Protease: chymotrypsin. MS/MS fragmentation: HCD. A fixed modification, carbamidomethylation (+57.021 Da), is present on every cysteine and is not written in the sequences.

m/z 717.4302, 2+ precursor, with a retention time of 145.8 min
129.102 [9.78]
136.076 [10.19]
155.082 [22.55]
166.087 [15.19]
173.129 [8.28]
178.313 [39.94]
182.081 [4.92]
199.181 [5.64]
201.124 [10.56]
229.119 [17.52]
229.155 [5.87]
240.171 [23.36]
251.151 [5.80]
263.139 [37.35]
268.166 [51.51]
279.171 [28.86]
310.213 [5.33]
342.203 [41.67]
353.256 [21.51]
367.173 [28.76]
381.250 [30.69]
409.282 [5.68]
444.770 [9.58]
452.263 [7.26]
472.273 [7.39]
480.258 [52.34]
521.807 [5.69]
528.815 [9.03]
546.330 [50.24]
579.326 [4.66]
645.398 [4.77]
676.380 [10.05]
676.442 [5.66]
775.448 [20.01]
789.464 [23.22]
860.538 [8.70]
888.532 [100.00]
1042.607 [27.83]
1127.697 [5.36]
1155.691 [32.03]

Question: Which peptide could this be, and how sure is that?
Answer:
#1 TQHIPVLVPGIIF (confident)

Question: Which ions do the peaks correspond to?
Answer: 166.087 y(1); 279.171 y(2); 546.330 y(5); 645.398 y(6); 367.173 b(3); 480.258 b(4); 676.380 b(6); 789.464 b(7); 888.532 b(8); 444.770 b(8)++; 1042.607 b(10); 521.807 b(10)++; 1155.691 b(11); 452.263 a(4); 860.538 a(8); 1127.697 a(11); 155.082 internal PG; 251.151 internal HI; 268.166 internal PGI; 310.213 internal IPV; 381.250 internal PGII; 409.282 internal PVLV

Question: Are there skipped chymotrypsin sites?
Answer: 1, after L7.

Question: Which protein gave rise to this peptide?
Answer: Cullin-associated NEDD8-dissociated protein 1 (CAND1, Q86VP6), residues 470 to 482.